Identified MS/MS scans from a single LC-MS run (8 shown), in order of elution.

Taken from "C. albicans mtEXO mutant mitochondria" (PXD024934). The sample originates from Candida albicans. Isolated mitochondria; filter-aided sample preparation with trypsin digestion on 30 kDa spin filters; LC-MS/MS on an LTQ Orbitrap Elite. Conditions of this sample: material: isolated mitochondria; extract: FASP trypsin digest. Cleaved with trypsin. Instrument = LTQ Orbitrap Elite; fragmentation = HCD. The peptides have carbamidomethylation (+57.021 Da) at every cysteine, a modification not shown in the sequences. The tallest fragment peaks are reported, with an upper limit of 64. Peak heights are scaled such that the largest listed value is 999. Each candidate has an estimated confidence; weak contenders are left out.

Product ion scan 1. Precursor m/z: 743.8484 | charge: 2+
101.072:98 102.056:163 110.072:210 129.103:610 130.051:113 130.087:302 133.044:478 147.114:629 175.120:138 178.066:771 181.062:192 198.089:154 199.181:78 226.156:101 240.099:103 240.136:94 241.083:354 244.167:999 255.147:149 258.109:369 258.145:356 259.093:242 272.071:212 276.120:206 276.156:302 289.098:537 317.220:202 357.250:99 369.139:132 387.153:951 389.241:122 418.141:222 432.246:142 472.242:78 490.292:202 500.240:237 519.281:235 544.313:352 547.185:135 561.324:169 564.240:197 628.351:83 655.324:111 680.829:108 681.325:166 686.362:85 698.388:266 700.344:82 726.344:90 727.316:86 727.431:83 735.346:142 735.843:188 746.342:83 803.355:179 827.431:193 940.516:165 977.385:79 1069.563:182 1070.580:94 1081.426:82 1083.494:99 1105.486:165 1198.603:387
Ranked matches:
  CQEELEHATIEK: 0.99
Modifications: only the fixed ones; Calculated mass: 1485.6770 Da; Share of listed intensity explained: 50%
Fragment matches: y1 +K (147.114); y2 +E (276.156); y3 +I (389.241); y4 +T (490.292); y5 +A (561.324); y6 +H (698.388); y7 +E (827.431); y8 +L (940.516); y9 +E (1069.563); y10 +E (1198.603); b2 +CQ (289.098); b3 +E (418.141); b4 +E (547.185); y1-H2O (129.103); y1-NH3 (130.087); y2-H2O (258.145); y11-NH3^2 (655.324); b2-NH3 (272.071); b9-NH3 (1081.426); a1 (133.044); int(QEE) (387.153); int(QEEL) (500.240); imm(Q) (101.072); imm(E) (102.056); imm(H) (110.072)

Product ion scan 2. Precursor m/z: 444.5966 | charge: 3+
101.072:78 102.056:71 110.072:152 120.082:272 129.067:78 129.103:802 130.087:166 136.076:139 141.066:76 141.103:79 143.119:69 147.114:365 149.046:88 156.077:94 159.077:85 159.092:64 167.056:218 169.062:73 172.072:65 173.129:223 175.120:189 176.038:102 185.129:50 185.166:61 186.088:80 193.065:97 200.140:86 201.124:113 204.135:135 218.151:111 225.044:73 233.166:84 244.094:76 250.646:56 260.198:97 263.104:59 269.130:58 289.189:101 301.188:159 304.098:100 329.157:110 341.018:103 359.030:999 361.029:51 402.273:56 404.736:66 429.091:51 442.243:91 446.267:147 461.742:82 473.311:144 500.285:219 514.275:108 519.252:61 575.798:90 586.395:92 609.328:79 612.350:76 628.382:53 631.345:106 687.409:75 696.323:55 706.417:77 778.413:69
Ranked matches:
  SKDFIIKPLDR: 0.90
Modifications: none; Calculated mass: 1330.7609 Da; Share of listed intensity explained: 10%
Fragment matches: y1 +R (175.120); y4 +PLD (500.285); y4^2 (250.646); y5 +K (628.382); imm(F) (120.082)

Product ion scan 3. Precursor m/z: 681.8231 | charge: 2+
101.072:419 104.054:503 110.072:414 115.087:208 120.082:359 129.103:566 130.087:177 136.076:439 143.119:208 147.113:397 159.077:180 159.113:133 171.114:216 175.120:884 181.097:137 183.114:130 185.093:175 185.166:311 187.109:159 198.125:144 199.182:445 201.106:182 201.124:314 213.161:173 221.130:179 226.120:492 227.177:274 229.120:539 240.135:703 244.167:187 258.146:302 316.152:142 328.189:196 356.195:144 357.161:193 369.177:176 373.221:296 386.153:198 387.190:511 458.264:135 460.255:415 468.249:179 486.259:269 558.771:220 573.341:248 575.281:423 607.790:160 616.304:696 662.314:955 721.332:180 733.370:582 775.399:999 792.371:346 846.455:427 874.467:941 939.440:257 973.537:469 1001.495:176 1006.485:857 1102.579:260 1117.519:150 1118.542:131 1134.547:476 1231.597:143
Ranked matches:
  MPQCLCLSPTR: 0.99
Modifications: only the fixed ones; Calculated mass: 1361.6254 Da; Share of listed intensity explained: 33%
Fragment matches: y1 +R (175.120); y3 +PT (373.221); y4 +S (460.255); y5 +L (573.341); y6 +C (733.370); y7 +L (846.455); y8 +C (1006.485); y9 +Q (1134.547); y10 +P (1231.597); y10^2 (616.304); b3 +MPQ (357.161); y3-NH3 (356.195); y9-NH3 (1117.519); y9-H2O^2 (558.771); y10-NH3^2 (607.790); a2 (201.106); int(PQC) (386.153); imm(Q) (101.072); imm(M) (104.054)

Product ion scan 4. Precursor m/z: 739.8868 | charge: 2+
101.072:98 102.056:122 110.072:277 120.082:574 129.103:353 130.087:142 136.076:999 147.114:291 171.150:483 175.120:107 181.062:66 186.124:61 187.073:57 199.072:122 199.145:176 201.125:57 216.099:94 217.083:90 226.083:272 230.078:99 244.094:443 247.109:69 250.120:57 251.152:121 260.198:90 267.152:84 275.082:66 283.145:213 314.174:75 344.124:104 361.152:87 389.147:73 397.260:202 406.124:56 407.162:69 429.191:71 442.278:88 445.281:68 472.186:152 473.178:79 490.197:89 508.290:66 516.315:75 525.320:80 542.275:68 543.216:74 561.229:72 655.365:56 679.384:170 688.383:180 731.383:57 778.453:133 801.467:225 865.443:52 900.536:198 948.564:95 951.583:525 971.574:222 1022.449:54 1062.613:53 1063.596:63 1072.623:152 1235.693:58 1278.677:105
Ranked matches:
  ENYTAVLYQHLK: 0.99
Modifications: none; Calculated mass: 1477.7565 Da; Share of listed intensity explained: 53%
Fragment matches: y1 +K (147.114); y2 +L (260.198); y3 +H (397.260); y4 +Q (525.320); y5 +Y (688.383); y6 +L (801.467); y7 +V (900.536); y8 +A (971.574); y9 +T (1072.623); y10 +Y (1235.693); b2 +EN (244.094); b3 +Y (407.162); y1-H2O (129.103); y1-NH3 (130.087); y4-NH3 (508.290); b2-H2O (226.083); b3-H2O (389.147); b4-H2O (490.197); b5-H2O (561.229); a1 (102.056); a2 (216.099); precursor-NH3^2 (731.383); int(HL) (251.152); int(YQH) (429.191); int(LYQH) (542.275); imm(Q) (101.072); imm(H) (110.072); imm(Y) (136.076)
Apparently also in the isolation window: VVDTNGLVYANALK, 2+, precursor 738.91. Ions: b2 (199.145); b3 (314.174); y4 (445.281); y5 (516.315); y6 (679.384); y7 (778.453); y9 (948.564); y12 (1278.677)

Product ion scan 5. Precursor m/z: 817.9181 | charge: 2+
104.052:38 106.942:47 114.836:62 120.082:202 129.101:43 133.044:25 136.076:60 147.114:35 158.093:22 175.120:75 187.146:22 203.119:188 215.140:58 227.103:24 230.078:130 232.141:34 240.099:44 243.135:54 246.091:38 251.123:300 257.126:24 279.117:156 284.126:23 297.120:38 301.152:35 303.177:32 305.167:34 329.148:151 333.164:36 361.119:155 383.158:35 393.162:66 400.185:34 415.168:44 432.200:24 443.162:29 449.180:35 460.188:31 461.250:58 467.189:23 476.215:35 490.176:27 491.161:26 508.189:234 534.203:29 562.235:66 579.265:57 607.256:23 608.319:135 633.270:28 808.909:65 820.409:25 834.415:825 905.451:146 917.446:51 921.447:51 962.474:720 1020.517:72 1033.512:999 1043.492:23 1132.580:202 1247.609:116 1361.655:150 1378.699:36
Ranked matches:
  QQGSTIVNEELFNR: 0.90
Modifications: none; Calculated mass: 1633.8060 Da; Share of listed intensity explained: 9%
Fragment matches: y1 +R (175.120); y7 (921.447); y8 +V (1020.517); y12 (1378.699); b2 +QQ (257.126); y1-NH3 (158.093); b2-NH3 (240.099); b3-NH3 (297.120); precursor-H2O^2 (808.909); imm(F) (120.082)

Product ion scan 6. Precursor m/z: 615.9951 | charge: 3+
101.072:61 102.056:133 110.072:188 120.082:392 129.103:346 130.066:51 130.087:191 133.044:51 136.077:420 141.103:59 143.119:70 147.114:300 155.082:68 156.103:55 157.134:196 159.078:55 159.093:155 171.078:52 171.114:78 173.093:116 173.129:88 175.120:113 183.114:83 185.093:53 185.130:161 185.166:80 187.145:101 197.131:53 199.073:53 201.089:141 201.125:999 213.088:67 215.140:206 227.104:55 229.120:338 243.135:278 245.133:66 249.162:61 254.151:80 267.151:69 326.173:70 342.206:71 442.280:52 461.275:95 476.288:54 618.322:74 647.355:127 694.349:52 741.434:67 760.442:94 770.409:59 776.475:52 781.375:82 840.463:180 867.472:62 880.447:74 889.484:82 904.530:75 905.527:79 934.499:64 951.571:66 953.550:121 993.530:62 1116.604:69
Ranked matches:
  DIIAESTYLGDHTLAVK: 0.90
Modifications: none; Calculated mass: 1844.9520 Da; Share of listed intensity explained: 42%
Fragment matches: y1 +K (147.114); y8 (840.463); y9 +L (953.550); y10 +Y (1116.604); b2 +DI (229.120); b3 +I (342.206); y1-H2O (129.103); y1-NH3 (130.087); a2 (201.125); imm(E) (102.056); imm(H) (110.072); imm(Y) (136.077)
Apparently also in the isolation window: ETIELWSNLK, 2+, precursor 616.84. Ions: y4 (461.275); y5 (647.355); y6 (760.442); y7 (889.484)

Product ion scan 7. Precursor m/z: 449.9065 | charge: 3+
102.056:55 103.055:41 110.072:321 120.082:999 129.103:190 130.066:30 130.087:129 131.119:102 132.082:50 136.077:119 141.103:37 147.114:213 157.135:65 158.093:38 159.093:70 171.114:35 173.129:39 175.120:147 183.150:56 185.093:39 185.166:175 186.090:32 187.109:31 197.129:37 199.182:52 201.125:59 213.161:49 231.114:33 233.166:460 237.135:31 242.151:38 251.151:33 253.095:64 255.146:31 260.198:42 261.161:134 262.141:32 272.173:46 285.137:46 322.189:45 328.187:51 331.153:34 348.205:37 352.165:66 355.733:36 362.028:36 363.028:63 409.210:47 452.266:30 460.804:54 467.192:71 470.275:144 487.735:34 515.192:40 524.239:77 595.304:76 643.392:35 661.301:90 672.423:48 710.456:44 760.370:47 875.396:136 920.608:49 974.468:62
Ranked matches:
  LFLVDVHDFDK: 0.99
Modifications: none; Calculated mass: 1346.6871 Da; Share of listed intensity explained: 63%
Fragment matches: y1 +K (147.114); y2 +D (262.141); y3 +F (409.210); y4 +D (524.239); y5 +H (661.301); y5^2 (331.153); y6 +V (760.370); y7 +D (875.396); y8 +V (974.468); y8^2 (487.735); b2 +LF (261.161); y1-H2O (129.103); y1-NH3 (130.087); a2 (233.166); int(LV-CO) (185.166); int(LV) (213.161); int(VH) (237.135); int(HD) (253.095); int(LVD) (328.187); int(DVH) (352.165); int(DVHD) (467.192); int(HDFD) (515.192); imm(H) (110.072); imm(F) (120.082)

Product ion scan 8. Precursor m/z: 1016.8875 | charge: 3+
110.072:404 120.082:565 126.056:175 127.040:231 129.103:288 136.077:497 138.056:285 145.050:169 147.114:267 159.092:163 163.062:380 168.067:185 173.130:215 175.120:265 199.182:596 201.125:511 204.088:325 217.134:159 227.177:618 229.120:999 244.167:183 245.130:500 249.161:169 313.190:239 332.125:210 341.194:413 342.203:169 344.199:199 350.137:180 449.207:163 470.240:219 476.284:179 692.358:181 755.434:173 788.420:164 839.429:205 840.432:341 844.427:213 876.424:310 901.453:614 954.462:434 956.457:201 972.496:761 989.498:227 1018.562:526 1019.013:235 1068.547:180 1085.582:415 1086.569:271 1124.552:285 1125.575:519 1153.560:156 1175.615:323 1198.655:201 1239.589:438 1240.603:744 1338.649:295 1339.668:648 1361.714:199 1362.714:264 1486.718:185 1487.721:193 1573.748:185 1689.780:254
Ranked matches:
  ILATNSVPVLHEANDIYLIAGGAFVEHGK: 0.90
Modifications: none; Calculated mass: 3047.6080 Da; Share of listed intensity explained: 37%
Fragment matches: y1 +K (147.114); y3 +HG (341.194); y4 +E (470.240); y8 (844.427); y9 +G (901.453); y10 +A (972.496); y11 +I (1085.582); y12 +L (1198.655); y13 +Y (1361.714); y22^2 (1175.615); b2 +IL (227.177); y1-H2O (129.103); y10-H2O (954.462); y11-NH3 (1068.547); a2 (199.182); imm(H) (110.072); imm(F) (120.082); imm(Y) (136.077); y13 13C (1362.714)